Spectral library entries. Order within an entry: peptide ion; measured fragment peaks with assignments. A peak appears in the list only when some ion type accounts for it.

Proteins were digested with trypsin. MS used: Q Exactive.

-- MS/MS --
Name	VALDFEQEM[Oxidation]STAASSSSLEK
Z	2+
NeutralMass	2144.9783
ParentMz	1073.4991
m/z | Abund | Annotation
:--- | :--- | :---
171.11 | 965 | b2
229.12 | 288 | LD internal
235.11 | 306 | DF-CO internal
258.11 | 245 | EQ internal
258.14 | 261 | y2-H2O
263.10 | 266 | DF internal
276.16 | 390 | y2
277.12 | 376 | FE internal
284.20 | 215 | b3
300.16 | 532 | ALD internal
376.19 | 229 | LDF internal
389.24 | 198 | y3
392.15 | 321 | DFE internal
399.22 | 549 | b4
447.22 | 252 | ALDF internal
476.27 | 354 | y4
563.30 | 449 | y5
650.34 | 619 | y6
737.37 | 890 | y7
808.41 | 740 | y8
879.44 | 649 | y9
980.49 | 387 | y10
1067.52 | 999 | y11
1150.56 | 426 | y12-CH4SO
1214.56 | 598 | y12
1279.60 | 481 | y13-CH4SO
1343.60 | 391 | y13
1344.60 | 402 | y13 isotope
1407.66 | 269 | y14-CH4SO
1471.65 | 253 | y14
1472.66 | 322 | y14 isotope
Probability: 99%

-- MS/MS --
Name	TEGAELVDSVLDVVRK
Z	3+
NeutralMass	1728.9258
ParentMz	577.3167
m/z | Abund | Annotation
:--- | :--- | :---
129.07 | 262 | GA internal
129.10 | 78 | y1-H2O
159.08 | 37 | EG-CO internal
185.16 | 133 | LV-CO internal
187.07 | 42 | EG internal
201.09 | 67 | AE internal
203.10 | 999 | a2
213.16 | 63 | LV internal
215.10 | 36 | VD internal
215.14 | 102 | EL-CO internal
231.10 | 419 | b2
243.13 | 128 | EL internal
258.11 | 400 | EGA internal
288.12 | 127 | b3
303.21 | 80 | y2
314.17 | 36 | AEL internal
371.19 | 211 | GAEL internal
402.28 | 68 | y3
501.35 | 229 | y4
616.38 | 251 | y5
729.46 | 312 | y6
828.53 | 42 | y7
915.56 | 164 | y8
1012.58 | 42 | y9-H2O
1030.59 | 409 | y9
1129.66 | 201 | y10
1242.74 | 40 | y11
Probability: 99%